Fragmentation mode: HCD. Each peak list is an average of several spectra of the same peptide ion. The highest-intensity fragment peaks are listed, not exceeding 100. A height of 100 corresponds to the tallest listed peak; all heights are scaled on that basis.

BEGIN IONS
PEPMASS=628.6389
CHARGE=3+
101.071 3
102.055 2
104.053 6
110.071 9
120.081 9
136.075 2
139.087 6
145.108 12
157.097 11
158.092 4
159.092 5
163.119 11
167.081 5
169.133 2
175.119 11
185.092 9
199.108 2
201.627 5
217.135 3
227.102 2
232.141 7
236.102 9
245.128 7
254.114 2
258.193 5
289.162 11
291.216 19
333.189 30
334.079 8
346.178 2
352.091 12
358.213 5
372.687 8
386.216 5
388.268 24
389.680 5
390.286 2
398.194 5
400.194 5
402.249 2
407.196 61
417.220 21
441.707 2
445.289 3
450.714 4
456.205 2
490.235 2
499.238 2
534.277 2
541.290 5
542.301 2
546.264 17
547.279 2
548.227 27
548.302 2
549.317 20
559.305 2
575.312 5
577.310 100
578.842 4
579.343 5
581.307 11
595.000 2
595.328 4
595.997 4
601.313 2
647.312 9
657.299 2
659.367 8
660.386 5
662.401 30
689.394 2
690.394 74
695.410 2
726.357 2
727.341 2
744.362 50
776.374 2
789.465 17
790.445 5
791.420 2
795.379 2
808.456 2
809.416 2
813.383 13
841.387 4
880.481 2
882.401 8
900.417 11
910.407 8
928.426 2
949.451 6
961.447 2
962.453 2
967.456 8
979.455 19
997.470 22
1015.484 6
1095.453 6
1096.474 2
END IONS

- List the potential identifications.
  [+144.1021]-STPFIVPSS[+79.9663]PTEQGGR - 0.98

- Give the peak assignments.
  - immonium Q, 101.071
- immonium E, 102.055
- immonium F, 120.081
- tag ion, 145.108
- int(PS-CO), 157.097
- y1-NH3+, 158.092
- int(PS-H2O), 167.081
- y1+, 175.119
- int(PS), 185.092
- int(TP), 199.108
- int(PF-CO), 217.135
- b1+, 232.141
- int(PF), 245.128
- y3+, 289.162
- b2+, 333.189
- int(PSS[+79.9663]-H2O), 334.079
- int(TPF), 346.178
- int(PSS[+79.9663]), 352.091
- int(PFI), 358.213
- y7++, 372.687
- y4-NH3+, 400.194
- a3+, 402.249
- y8-H3PO4++, 407.196
- y4+, 417.220
- y9-H3PO4++, 450.714
- int(PTEQ), 456.205
- y10-H3PO4++, 499.238
- y5+, 546.264
- y10++, 548.227
- a4+, 549.317
- b4-H2O+, 559.305
- b4+, 577.310
- y6+, 647.312
- a5+, 662.401
- b5+, 690.394
- y7-H2O+, 726.357
- y7-NH3+, 727.341
- y7+, 744.362
- b6+, 789.465
- y8-H3PO4+, 813.383
- y9-H3PO4+, 900.417
- y10-H3PO4+, 997.470
- y10+, 1095.453
- y10+ M+1, 1096.474

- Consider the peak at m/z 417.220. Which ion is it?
  The annotation at m/z 417.220 is y4+, which stands for the last 4 residues (QGGR), charge 1+.

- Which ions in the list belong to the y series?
  y1, y3, y4, y5, y6, y7 and y10.

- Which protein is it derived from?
  TP53-binding protein 1 (Tp53bp1, P70399), residues 374 to 389.

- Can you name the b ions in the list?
  b1, b2, b4, b5 and b6.